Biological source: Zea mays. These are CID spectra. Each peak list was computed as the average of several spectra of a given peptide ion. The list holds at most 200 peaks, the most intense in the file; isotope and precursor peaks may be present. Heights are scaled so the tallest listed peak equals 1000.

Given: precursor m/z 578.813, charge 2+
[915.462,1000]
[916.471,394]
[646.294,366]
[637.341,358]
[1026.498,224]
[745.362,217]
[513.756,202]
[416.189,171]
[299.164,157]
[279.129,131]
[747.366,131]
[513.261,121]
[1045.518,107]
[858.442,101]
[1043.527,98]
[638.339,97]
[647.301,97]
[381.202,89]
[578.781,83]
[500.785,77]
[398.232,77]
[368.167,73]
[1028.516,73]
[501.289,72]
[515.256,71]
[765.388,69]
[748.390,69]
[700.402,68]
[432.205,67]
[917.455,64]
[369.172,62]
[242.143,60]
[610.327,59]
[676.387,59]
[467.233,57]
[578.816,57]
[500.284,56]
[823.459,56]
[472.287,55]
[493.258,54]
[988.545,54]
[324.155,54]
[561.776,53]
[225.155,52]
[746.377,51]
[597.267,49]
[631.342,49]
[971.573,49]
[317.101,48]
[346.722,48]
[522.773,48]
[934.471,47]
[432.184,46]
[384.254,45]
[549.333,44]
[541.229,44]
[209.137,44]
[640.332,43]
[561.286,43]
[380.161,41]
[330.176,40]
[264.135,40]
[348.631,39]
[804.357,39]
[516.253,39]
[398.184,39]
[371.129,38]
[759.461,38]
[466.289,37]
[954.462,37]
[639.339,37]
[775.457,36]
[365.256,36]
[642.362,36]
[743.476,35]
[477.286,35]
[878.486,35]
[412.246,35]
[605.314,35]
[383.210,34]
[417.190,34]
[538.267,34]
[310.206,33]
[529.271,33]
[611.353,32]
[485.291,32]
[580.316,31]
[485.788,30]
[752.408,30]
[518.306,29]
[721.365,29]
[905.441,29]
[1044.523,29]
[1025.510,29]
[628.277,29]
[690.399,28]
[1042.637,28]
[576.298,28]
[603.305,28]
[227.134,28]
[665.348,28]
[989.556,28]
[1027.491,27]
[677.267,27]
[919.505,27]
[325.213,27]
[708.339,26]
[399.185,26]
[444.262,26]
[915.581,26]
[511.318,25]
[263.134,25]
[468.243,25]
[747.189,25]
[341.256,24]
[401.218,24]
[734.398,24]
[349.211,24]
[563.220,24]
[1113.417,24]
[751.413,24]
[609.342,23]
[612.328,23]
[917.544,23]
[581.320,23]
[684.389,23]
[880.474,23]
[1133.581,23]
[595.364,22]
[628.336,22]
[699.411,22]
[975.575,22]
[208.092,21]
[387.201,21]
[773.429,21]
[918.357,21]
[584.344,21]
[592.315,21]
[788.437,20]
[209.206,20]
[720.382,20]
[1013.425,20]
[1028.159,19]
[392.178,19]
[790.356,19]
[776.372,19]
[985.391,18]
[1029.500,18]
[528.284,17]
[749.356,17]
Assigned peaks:
y8 915.462
y8 isotope 916.471
y5 646.294
y9-NH3 1026.498
y6 745.362
y9-NH3++ 513.756
y3 416.189
b3 299.164
y2 279.129
y7 858.442
y9 1043.527
y5 isotope 647.301
internal QGLV 398.232
internal MVH 368.167
y4 515.256
b2 242.143
internal VMVH 467.233
y6 isotope 746.377
a4 384.254
internal VMV 330.176
y4 isotope 516.253
y3-H2O 398.184
b6 642.362
b8 878.486
b4 412.246
y3 isotope 417.190
y9 isotope 1044.523
y9-NH3 isotope 1027.491
b5 511.318
internal VMVH isotope 468.243
internal GLVM 401.218
Interpretation: IQGLVMVHPY (0.99)
Chemical formula: C54H85N13O13S
Explained intensity: 45%
Bond coverage: 8 of 9
Residues whose order the peaks leave open: P9-Y10